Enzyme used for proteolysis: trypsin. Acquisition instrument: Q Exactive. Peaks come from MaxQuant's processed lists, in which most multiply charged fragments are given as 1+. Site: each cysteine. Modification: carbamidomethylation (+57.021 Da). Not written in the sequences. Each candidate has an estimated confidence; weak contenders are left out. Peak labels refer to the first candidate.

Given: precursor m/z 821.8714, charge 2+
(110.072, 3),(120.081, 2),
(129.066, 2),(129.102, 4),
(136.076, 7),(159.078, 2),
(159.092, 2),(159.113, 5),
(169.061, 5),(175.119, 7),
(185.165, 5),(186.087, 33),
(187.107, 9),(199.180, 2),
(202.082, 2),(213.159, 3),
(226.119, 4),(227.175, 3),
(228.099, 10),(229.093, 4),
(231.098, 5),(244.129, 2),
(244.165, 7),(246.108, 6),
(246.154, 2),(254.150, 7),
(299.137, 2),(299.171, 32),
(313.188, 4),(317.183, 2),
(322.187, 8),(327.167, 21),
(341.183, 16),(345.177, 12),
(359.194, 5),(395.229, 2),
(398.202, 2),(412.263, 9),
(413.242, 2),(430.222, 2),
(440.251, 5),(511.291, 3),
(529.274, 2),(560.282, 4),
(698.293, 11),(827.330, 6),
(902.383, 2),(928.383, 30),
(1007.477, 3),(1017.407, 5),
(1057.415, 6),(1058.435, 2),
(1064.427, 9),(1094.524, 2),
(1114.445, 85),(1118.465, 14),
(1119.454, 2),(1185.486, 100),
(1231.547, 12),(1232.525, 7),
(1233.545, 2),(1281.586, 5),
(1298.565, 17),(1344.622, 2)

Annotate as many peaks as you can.
175.12	y1+
322.19	y2+
698.29	y5+
827.33	y6+
928.38	y7+
1057.42	y8+
1114.45	y9+
1185.49	y10+
1298.57	y11+
187.11	b2+
244.13	b3+
345.18	b4+
226.12	b3-H2O+
327.17	b4-H2O+
440.25	b5-H2O+
511.29	b6-H2O+
159.11	a2+
317.18	a4+
129.07	int AG
159.08	int GT
228.10	int SGT-H2O
231.10	int ET
246.11	int SGT
359.19	int SGTI
120.08	imm(F)

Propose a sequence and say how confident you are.
#1 VSGTIAGETESCEFR [0.99]